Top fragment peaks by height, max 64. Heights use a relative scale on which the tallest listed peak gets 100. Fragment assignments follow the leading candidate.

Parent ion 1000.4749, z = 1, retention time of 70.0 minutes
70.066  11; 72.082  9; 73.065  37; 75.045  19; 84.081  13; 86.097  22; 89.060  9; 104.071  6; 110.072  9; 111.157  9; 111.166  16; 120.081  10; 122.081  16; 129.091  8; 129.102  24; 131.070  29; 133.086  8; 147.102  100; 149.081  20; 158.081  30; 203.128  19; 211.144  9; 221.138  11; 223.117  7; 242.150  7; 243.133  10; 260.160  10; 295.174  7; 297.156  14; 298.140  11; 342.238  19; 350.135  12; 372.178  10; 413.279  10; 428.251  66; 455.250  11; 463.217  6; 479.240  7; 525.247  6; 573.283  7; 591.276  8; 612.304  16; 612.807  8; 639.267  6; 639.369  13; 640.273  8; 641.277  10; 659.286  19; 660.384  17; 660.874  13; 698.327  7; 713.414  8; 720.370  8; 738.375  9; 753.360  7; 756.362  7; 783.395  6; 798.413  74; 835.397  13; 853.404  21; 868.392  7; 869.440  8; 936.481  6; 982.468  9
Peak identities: y6 798.413; b3 350.135; b4 463.217; b6 720.370; b7 835.397; parent-H2O 982.468; imm L/I 86.097; imm F 120.081
Assignment: SDFITRDF
Match confidence: 98%
Modified residues: none | Theoretical neutral mass: 999.4662 Da | Mass error: +1.5 ppm | Share of listed intensity explained: 16% | Bonds covered: 5 of 7 | Species: Homo sapiens | Order not shown by the fragments: S1-D2, T5-R6

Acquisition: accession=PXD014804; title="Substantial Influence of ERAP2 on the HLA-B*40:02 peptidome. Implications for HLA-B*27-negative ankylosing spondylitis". Sample from Homo sapiens. Sample conditions: strain: HMy2.C1R transfected with HLA-B*40:02; material: B lymphoblastoid cells; extract: HLA class I-bound peptides (W6/32 immunoaffinity, acid elution). Peptides analyzed as is, no protease digest. Instrument: Q Exactive; fragmentation: HCD.